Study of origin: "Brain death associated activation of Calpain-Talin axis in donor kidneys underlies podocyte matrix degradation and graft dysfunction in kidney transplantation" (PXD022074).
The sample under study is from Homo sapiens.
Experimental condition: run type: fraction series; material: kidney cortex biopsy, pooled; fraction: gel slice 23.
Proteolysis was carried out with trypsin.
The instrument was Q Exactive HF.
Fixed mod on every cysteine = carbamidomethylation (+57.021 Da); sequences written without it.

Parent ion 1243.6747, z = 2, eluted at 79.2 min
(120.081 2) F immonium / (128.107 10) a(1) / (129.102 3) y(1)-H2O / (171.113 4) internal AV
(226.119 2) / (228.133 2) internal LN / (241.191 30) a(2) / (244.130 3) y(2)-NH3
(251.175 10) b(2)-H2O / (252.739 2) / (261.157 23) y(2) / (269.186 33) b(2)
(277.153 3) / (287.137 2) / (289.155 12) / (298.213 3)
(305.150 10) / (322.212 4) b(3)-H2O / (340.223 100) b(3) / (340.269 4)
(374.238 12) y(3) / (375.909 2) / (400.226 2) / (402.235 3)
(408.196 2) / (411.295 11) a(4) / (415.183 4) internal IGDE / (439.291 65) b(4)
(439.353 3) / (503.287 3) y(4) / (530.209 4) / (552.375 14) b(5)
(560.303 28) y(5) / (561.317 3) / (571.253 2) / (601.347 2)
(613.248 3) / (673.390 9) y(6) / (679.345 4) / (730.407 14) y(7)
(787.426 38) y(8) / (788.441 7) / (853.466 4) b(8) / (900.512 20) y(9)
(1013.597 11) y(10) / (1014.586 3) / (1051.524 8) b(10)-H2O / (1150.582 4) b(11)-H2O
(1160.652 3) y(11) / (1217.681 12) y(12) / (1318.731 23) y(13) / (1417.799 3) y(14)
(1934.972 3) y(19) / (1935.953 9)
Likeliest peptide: [Acetyl]-LIAVIGDEDTVTGFLLGGIGELNK (90%)
Mods: acetylation on the N-terminus
Molecular formula: C112H184N26O37
Precursor mass error: +1.3 ppm
Explained intensity: 85%
Bond coverage: 18 of 23
Protein: V-type proton ATPase subunit F (ATP6V1F, Q16864)
Protein positions: 7-30
Protein's organism: Homo sapiens
Order taken from the database: L1-I2, G6-E8, D9-T10, N23-K24